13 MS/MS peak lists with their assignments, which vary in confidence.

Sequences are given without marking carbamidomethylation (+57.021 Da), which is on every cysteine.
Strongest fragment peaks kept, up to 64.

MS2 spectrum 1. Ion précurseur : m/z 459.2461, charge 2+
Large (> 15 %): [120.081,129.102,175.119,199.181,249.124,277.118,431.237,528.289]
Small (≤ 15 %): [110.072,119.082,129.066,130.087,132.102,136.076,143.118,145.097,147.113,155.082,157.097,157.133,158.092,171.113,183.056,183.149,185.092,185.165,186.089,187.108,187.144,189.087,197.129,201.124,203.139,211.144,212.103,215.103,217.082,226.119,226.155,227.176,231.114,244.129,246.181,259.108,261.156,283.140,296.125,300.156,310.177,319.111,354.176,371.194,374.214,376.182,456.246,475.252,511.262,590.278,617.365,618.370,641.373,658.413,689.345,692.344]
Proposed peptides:
1. EFLPGGAAR - 90%
Formula: C41H64N12O12; Backbone bonds with an ion: 5 of 8
What each peak is: F immonium (120.081) | int GA (129.066) | int PG (155.082) | y1-NH3 (158.092) | y1 (175.119) | int LP-CO (183.149) | int GGA (186.089) | int LP (211.144) | int PGG (212.103) | a2 (249.124) | b2-H2O (259.108) | b2 (277.118) | int PGGA (283.140) | int PGGAA (354.176) | y4 (374.214) | y5 (431.237) | y6-NH3 (511.262) | y6 (528.289) | y7 (641.373)

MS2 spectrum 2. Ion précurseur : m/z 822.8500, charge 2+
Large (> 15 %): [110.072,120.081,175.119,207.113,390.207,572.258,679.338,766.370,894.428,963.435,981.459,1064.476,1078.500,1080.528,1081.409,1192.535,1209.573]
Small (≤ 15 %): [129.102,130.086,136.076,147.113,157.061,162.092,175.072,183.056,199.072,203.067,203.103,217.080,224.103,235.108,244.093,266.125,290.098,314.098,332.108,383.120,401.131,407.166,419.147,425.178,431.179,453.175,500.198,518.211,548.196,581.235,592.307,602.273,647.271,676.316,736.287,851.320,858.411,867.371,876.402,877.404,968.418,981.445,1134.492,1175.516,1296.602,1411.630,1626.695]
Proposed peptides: not identified

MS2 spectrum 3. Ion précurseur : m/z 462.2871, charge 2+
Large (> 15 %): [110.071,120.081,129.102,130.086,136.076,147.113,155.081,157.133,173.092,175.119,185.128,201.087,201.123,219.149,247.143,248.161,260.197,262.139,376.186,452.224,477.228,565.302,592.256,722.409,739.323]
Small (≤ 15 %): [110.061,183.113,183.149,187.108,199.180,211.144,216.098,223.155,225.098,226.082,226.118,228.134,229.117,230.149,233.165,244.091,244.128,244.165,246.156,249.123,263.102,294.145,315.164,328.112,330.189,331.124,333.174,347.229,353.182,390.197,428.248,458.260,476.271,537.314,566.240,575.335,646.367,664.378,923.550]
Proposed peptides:
1. HSLNLVLK - 80%
What each peak is: H immonium (110.071) | y1-H2O (129.102) | y1-NH3 (130.086) | y1 (147.113) | b2 (225.098) | y2 (260.197) | int SLN (315.164) | int SLNL (428.248) | b4 (452.224) | b6-H2O (646.367) | b6 (664.378)

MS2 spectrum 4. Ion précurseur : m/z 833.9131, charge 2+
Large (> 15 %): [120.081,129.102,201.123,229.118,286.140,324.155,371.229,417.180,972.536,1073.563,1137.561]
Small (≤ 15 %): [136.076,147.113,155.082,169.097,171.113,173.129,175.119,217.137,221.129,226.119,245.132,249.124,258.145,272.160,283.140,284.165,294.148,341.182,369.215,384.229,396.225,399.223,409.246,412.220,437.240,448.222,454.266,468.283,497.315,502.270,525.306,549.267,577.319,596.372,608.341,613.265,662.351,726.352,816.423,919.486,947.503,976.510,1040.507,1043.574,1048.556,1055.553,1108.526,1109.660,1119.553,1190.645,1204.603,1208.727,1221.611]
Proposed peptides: unidentified

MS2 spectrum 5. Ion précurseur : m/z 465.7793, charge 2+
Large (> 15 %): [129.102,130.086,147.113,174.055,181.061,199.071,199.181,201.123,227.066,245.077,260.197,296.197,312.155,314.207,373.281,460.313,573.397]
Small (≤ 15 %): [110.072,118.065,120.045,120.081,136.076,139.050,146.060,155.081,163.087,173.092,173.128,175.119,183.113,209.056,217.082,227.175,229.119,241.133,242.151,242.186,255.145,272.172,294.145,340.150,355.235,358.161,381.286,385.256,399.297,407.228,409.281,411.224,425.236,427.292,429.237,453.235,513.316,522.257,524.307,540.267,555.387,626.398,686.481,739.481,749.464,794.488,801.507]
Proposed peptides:
1. EDIISLIK - 99%
Formula: C42H75N9O14; Backbone bonds with an ion: 7 of 7
What each peak is: y1-H2O (129.102) | y1-NH3 (130.086) | y1 (147.113) | int IS-CO (173.128) | int IS-H2O (183.113) | int II-CO (199.181) | int IS (201.123) | a2 (217.082) | b2-H2O (227.066) | int II (227.175) | int DI (229.119) | y2-H2O (242.186) | b2 (245.077) | y2 (260.197) | int IIS-H2O (296.197) | int IIS (314.207) | b3-H2O (340.150) | b3 (358.161) | y3 (373.281) | int IISL (427.292) | int DIIS (429.237) | b4-H2O (453.235) | y4 (460.313) | b5-H2O (540.267) | y5-H2O (555.387) | y5 (573.397) | y6 (686.481) | y7 (801.507)

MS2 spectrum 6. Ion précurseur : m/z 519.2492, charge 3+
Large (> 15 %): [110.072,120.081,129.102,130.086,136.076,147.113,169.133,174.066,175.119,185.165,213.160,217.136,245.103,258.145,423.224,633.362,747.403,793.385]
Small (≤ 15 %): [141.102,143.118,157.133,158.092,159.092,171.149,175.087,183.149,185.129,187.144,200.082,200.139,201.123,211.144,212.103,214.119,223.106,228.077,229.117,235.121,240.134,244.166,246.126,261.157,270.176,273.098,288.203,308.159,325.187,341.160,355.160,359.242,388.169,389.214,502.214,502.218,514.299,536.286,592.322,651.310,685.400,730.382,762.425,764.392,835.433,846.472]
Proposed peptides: no reliable match

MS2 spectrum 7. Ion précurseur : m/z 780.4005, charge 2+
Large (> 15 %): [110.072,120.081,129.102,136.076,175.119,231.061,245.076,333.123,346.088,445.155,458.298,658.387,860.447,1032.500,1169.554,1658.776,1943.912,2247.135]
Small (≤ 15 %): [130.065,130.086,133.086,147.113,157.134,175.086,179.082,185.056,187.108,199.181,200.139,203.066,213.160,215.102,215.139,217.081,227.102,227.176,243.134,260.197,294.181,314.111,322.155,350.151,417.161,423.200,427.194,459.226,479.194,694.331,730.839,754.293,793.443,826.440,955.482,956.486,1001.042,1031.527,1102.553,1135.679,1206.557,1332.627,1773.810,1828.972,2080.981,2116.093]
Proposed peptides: no peptide assigned

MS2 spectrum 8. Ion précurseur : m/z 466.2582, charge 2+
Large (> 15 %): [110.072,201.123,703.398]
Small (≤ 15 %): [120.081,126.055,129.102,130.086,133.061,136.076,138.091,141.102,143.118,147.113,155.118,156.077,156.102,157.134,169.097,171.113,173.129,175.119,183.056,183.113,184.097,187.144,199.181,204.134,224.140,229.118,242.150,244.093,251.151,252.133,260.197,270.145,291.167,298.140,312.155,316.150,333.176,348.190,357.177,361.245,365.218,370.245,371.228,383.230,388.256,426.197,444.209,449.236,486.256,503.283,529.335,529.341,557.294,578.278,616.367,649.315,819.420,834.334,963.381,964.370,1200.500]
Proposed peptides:
1. DLSLDQLK - 95%
Formula: C40H70N10O15; Backbone bonds with an ion: 6 of 7
What each peak is: y1-H2O (129.102) | y1-NH3 (130.086) | y1 (147.113) | a2 (201.123) | b2 (229.118) | int QL (242.150) | int DQ (244.093) | y2 (260.197) | b3-H2O (298.140) | b3 (316.150) | int LDQ (357.177) | y3-H2O (370.245) | y3-NH3 (371.228) | y3 (388.256) | int SLDQ (444.209) | y4-NH3 (486.256) | y4 (503.283) | y5 (616.367) | y6 (703.398)

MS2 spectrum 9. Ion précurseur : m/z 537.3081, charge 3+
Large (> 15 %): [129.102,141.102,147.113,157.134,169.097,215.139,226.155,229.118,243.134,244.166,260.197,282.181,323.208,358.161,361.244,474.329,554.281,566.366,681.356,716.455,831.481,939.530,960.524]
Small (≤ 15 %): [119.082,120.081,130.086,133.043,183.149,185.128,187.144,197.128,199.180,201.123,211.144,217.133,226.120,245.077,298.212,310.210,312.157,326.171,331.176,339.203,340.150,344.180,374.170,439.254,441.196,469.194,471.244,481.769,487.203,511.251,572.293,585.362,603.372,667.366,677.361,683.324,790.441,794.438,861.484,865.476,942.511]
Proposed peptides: no reliable match

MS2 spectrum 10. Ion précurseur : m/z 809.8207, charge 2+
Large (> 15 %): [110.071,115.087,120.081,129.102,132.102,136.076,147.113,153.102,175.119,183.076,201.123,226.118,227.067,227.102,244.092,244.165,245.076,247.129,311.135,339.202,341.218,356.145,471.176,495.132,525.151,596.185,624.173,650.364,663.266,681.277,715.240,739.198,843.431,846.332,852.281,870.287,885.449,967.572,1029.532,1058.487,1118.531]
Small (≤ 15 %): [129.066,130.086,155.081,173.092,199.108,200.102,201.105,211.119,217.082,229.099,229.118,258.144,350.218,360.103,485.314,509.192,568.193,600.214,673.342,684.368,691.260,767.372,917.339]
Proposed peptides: no confident match

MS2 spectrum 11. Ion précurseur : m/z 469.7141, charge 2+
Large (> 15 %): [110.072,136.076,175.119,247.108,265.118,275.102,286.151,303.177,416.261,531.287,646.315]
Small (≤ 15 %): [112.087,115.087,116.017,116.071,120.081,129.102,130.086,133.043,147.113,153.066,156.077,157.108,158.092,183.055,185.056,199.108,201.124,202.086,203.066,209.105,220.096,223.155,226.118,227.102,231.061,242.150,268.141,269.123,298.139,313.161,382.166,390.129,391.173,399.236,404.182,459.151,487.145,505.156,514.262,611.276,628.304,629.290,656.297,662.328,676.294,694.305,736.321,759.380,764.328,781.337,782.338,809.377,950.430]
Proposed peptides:
1. EYDDLQR - 99%
Formula: C39H59N11O16; Backbone bonds with an ion: 6 of 6
What each peak is: R-NH3 immonium (112.087) | Y immonium (136.076) | y1-H2O (157.108) | y1-NH3 (158.092) | y1 (175.119) | int DD-CO (203.066) | int DD (231.061) | int LQ (242.150) | a2 (265.118) | b2-H2O (275.102) | y2-NH3 (286.151) | y2 (303.177) | b3-H2O (390.129) | y3-NH3 (399.236) | y3 (416.261) | b4-H2O (505.156) | y4-NH3 (514.262) | y4 (531.287) | y5-H2O (628.304) | y5-NH3 (629.290) | y5 (646.315) | y6 (809.377)

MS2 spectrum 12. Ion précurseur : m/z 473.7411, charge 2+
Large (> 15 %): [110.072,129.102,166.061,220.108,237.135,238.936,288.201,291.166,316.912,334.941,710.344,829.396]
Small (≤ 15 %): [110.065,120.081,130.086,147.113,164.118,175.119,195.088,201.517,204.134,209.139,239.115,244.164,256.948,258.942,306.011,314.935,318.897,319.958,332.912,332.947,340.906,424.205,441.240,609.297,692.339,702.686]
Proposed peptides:
1. VHTGGGFSGK - 95%
Formula: C41H63N13O13; Backbone bonds with an ion: 6 of 9
What each peak is: H immonium (110.072) | F immonium (120.081) | y1-H2O (129.102) | y1-NH3 (130.086) | y1 (147.113) | y2 (204.134) | a2 (209.139) | b2 (237.135) | int HT (239.115) | y3 (291.166) | y9 2+ (424.205) | y7 (609.297) | y8-H2O (692.339) | y8 (710.344) | y9-H2O (829.396)

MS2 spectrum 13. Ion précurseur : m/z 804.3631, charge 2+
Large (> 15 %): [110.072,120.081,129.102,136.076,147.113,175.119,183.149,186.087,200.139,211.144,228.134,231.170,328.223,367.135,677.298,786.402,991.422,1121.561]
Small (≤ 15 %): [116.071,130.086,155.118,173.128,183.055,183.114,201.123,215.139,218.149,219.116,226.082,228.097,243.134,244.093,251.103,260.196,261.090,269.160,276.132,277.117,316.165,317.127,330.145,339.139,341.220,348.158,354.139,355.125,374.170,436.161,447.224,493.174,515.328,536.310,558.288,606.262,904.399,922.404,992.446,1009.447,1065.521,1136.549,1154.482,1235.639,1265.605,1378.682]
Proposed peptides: unknown

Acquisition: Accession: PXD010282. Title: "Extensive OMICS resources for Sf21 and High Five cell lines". Species in the dataset: Spodoptera frugiperda and Trichoplusia ni. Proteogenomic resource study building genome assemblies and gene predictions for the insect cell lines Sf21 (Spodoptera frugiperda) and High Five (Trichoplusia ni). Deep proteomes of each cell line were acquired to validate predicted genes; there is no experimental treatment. The protease used was trypsin. Multiply charged fragments may be listed at their singly charged m/z, since the data were charge-deconvoluted.